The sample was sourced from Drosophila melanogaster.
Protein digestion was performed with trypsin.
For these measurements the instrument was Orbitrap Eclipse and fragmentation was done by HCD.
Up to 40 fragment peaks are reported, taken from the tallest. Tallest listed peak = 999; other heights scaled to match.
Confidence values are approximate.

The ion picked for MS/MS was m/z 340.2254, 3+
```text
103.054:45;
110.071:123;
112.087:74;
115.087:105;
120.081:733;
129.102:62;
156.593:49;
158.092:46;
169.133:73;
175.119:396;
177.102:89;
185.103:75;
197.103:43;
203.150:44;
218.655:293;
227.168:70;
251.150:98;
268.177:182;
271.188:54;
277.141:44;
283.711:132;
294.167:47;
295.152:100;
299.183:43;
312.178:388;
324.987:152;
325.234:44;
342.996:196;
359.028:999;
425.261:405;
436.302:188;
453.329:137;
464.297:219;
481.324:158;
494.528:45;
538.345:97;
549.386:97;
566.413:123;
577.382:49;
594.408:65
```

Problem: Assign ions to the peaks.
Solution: 175.119 -> y1; 312.178 -> y2; 156.593 -> y2^2; 425.261 -> y3; 538.345 -> y4; 481.324 -> b4; 594.408 -> b5; 158.092 -> y1-NH3; 294.167 -> y2-H2O; 295.152 -> y2-NH3; 268.177 -> b2-NH3; 464.297 -> b4-NH3; 577.382 -> b5-NH3; 453.329 -> a4; 566.413 -> a5; 110.071 -> imm H; 112.087 -> imm R-NH3

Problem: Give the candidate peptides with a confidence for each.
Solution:
  KRPVIIHR [99%]